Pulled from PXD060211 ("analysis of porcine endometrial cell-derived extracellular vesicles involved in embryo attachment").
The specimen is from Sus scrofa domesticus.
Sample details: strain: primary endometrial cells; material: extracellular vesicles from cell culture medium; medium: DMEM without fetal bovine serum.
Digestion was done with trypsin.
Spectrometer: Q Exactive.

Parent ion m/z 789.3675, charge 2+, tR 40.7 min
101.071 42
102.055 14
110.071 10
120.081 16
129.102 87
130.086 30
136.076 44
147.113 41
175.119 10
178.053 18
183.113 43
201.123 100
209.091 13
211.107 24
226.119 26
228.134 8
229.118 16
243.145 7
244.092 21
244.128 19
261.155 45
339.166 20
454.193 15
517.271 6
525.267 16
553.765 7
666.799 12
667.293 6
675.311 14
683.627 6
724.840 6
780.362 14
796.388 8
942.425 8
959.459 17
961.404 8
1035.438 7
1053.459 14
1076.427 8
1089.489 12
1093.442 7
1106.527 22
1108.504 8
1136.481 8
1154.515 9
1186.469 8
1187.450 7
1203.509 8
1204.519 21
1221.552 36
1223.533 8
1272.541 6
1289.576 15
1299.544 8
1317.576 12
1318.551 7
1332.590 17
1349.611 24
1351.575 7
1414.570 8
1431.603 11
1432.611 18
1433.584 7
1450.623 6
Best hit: EVQDFYRDTYNK 99%
PTMs: none; Chemical formula: C70H100N18O24; Monoisotopic mass: 1576.7158 Da; Precursor mass error: +3.0 ppm; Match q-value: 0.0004; Precursor neutral mass: 1576.720 Da; Order not fixed by the main ion series: R7-D8
Fragment assignments:
  201.12 a2+
  129.10 y1-H2O+
  261.16 y2+
  136.08 immonium Y
  101.07 immonium Q
  147.11 y1+
  1221.55 y9+
  130.09 y1-NH3+
  211.11 b2-H2O+
  1349.61 y10+
  1106.53 y8+
  244.09 internal-QD
  1204.52 y9-NH3+
  339.17 b3-H2O+
  244.13 y2-NH3+
  1432.61 b11+ isotope
  1332.59 y10-NH3+
  959.46 y7+
  120.08 immonium F
  229.12 b2+
  525.27 y4+
  454.19 b4-H2O+
  1289.58 a10+
  675.31 y10++
  1053.46 b8+
  102.06 a1+
  780.36 precursor-H2O++
  666.80 y10-NH3++
  1317.58 b10+
  1089.49 y8-NH3+
  1431.60 b11+
  1154.52 b9+
  942.43 y7-NH3+
  228.13 internal-VQ
  1414.57 b11-NH3+
  796.39 y6+
  1035.44 b8-H2O+
  243.15 y2-H2O+
  553.77 y8++
  724.84 y11++